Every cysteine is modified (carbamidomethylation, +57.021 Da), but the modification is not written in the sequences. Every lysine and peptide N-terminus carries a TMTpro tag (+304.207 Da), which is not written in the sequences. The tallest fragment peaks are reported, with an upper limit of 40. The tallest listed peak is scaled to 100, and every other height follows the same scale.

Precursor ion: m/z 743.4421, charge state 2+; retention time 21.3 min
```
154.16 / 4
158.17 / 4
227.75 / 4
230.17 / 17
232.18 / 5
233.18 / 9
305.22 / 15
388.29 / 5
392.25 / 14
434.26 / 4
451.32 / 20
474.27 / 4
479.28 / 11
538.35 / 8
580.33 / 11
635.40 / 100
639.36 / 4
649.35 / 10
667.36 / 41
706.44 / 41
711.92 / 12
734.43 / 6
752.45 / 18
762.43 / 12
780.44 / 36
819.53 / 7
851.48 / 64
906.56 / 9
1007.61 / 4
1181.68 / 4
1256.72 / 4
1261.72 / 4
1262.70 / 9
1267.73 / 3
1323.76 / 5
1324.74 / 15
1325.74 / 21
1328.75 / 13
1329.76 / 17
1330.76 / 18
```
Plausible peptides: {"SSTSIAPSK": "99%"}
Modifications: only the fixed ones; Elemental formula: C52[13C]14H114N12[15N]4O21; Precursor mass error: +0.1 ppm; Matched intensity: 70%; Bond coverage: 8 of 8; Protein match: Ubiquitin carboxyl-terminal hydrolase 54 (USP54, Q70EL1); Measured neutral mass: 1484.870 Da; Order taken from the database: none
Identified fragments:
635.40	y3
851.48	b6
706.44	y4
667.36	b4
780.44	b5
451.32	y1
752.45	a5
305.22	whole tag
392.25	b1
762.43	b5-18
479.28	b2
580.33	b3
649.35	b4-18
906.56	y6
538.35	y2
819.53	y5
734.43	parent-18^2+
639.36	a4
1007.61	y7

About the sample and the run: This one is from Homo sapiens. Sample conditions: material: cells. The protease used was trypsin. Fragmentation technique: HCD.